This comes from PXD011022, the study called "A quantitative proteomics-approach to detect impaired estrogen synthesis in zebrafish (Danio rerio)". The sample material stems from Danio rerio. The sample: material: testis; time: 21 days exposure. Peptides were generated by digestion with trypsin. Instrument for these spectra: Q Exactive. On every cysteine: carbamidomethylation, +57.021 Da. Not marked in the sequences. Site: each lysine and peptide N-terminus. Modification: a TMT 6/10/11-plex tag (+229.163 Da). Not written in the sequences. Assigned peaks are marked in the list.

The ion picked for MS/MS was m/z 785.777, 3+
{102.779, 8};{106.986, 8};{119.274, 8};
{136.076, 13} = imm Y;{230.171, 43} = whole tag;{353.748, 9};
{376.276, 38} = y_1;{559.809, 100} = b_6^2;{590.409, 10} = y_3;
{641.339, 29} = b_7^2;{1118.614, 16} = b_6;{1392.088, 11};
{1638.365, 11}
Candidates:
* KEEASDYLELETIK [fairly confident]
Modifications: only the fixed ones; Molecular formula: C97[13C]12H178N19[15N]3O34; Matched intensity: 82%; From protein: Endoplasmin (hsp90b1, Q7T3L3); Protein's organism: Danio rerio; Specificity: one end was not made by the enzyme